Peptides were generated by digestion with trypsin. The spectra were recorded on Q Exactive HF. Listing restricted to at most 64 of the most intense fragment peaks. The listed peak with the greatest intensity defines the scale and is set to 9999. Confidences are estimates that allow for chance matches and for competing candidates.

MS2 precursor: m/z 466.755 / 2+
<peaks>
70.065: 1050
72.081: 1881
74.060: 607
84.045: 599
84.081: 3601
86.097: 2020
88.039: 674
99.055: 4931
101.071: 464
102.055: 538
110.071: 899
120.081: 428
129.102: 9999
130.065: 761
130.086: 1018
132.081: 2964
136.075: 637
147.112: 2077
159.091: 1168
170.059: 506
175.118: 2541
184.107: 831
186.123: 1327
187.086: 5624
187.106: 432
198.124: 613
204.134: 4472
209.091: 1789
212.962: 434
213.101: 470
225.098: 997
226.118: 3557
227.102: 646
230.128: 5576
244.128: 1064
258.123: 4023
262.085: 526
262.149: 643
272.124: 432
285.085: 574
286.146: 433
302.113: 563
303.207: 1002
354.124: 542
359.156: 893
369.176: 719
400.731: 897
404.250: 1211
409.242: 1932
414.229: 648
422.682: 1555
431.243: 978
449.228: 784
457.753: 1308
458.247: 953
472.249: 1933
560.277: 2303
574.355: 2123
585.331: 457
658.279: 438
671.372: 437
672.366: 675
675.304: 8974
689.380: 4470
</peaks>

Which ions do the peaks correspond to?
  72.081 imm(V)
  74.060 imm(T)
  84.081 imm(K-17)
  86.097 imm(L/I)
  88.039 a1
  129.102 y1-18
  130.086 y1-17
  147.112 y1
  186.123 y2-18
  187.106 y2-17
  204.134 y2
  226.118 b2-18
  227.102 b2-17
  244.128 b2
  359.156 b3
  400.731 y8-17^2
  404.250 y4
  409.242 y8^2
  457.753 parent-18^2
  574.355 y6
  671.372 y7-18
  689.380 y7

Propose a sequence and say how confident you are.
DKDGLTVGK
Probability: 99%

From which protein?
Plasmalemma vesicle associated protein (PLVAP, Q3ZC85), residues 182 to 190.